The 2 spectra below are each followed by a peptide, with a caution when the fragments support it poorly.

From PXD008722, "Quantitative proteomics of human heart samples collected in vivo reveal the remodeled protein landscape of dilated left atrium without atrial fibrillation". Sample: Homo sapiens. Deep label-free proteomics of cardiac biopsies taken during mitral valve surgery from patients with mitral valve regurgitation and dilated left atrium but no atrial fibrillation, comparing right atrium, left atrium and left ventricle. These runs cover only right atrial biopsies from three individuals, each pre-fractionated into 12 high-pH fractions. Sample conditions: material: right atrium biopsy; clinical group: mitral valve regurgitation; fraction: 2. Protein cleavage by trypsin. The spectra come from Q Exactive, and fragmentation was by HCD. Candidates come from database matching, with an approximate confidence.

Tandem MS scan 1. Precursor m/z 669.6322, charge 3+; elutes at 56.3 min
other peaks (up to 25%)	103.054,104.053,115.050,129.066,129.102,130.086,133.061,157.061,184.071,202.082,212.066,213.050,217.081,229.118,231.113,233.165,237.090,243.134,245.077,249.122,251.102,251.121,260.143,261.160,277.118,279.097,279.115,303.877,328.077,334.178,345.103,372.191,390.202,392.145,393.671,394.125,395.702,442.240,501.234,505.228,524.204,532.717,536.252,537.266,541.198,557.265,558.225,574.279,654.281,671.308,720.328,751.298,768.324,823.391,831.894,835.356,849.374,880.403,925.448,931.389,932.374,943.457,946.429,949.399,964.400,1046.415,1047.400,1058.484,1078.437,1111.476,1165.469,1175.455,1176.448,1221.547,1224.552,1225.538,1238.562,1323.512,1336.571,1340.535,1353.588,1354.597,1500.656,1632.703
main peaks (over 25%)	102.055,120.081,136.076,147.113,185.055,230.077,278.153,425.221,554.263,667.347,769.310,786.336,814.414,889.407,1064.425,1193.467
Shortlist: {"NN[Deamidated]DGRIDYDEFLEFMK": 0.65, "N[Deamidated]NDGRIDYDEFLEFMK": 0.30}
Localization is not certain.
What each peak is, assuming the first: 147.113 is y1; 278.153 is y2; 425.221 is y3; 554.263 is y4; 667.347 is y5; 334.178 is y5++; 814.414 is y6; 943.457 is y7; 1058.484 is y8; 1221.547 is y9; 1336.571 is y10; 831.894 is y13++; 889.407 is y14++; 230.077 is b2; 345.103 is b3; 558.225 is b5; 671.308 is b6; 786.336 is b7; 393.671 is b7++; 949.399 is b8; 1064.425 is b9; 532.717 is b9++; 1193.467 is b10; 1340.535 is b11; 129.102 is y1-H2O; 130.086 is y1-NH3; 260.143 is y2-H2O; 536.252 is y4-H2O; 925.448 is y7-H2O; 880.403 is y14-H2O++; 212.066 is b2-H2O; 213.050 is b2-NH3; 328.077 is b3-NH3; 541.198 is b5-NH3; 654.281 is b6-NH3; 768.324 is b7-H2O; 769.310 is b7-NH3; 931.389 is b8-H2O; 932.374 is b8-NH3; 1046.415 is b9-H2O; 1047.400 is b9-NH3; 524.204 is b9-NH3++; 1175.455 is b10-H2O; 1176.448 is b10-NH3; 1323.512 is b11-NH3; 202.082 is a2; 1165.469 is a10; 217.081 is int. DE-CO; 229.118 is int. ID; 233.165 is int. FL-CO; 243.134 is int. LE; 245.077 is int. DE; 249.122 is int. EF-CO; 251.102 is int. DY-CO; 251.121 is int. FM-CO; 261.160 is int. FL; 277.118 is int. EF; 279.097 is int. DY; 279.115 is int. FM; 372.191 is int. EFL-H2O; 390.202 is int. EFL; 392.145 is int. DEF; 394.125 is int. DYD; 442.240 is int. DGRI; 505.228 is int. DEFL; 537.266 is int. FLEF; 102.055 is imm(E); 104.053 is imm(M); 120.081 is imm(F); 136.076 is imm(Y)

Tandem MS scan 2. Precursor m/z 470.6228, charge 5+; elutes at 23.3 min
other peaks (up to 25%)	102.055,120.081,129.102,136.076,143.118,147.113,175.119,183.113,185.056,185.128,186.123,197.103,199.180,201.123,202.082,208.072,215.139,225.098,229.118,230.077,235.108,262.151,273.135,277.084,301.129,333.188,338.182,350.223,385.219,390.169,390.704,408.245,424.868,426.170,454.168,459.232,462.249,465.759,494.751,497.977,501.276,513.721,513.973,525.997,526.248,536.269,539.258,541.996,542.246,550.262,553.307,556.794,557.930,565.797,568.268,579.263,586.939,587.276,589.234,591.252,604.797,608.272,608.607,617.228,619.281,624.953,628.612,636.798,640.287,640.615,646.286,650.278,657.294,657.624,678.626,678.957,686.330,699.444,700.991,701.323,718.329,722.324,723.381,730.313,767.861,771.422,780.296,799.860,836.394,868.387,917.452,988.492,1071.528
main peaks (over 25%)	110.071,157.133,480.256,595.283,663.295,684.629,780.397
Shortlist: {"ALLN[Deamidated]NSHYYHM[Oxidation]AHGKDFASR": 0.50, "ALLNN[Deamidated]SHYYHM[Oxidation]AHGKDFASR": 0.45}
Localization is not certain.
What each peak is, assuming the first: 175.119 is y1; 262.151 is y2; 333.188 is y3; 480.256 is y4; 595.283 is y5; 723.381 is y6; 780.397 is y7; 390.704 is y7++; 917.452 is y8; 459.232 is y8++; 988.492 is y9; 494.751 is y9++; 568.268 is y10++; 636.798 is y11++; 424.868 is y11+++; 718.329 is y12++; 799.860 is y13++; 868.387 is y14++; 579.263 is y14+++; 608.272 is y15+++; 646.286 is y16+++; 684.629 is y17+++; 722.324 is y18+++; 185.128 is b2; 539.258 is b9++; 462.249 is y4-H2O; 1071.528 is y10-CH4SO; 536.269 is y10-CH4SO++; 604.797 is y11-CH4SO++; 686.330 is y12-CH4SO++; 767.861 is y13-CH4SO++; 836.394 is y14-CH4SO++; 157.133 is a2; 186.123 is int. GK; 197.103 is int. SH-CO; 201.123 is int. LN[Deamidated]-CO; 202.082 is int. NS; 225.098 is int. SH; 229.118 is int. LN[Deamidated]; 230.077 is int. N[Deamidated]N; 273.135 is int. HY-CO; 301.129 is int. HY; 454.168 is int. N[Deamidated]NSH; 110.071 is imm(H); 120.081 is imm(F); 136.076 is imm(Y); 608.607 is y15+++ 13C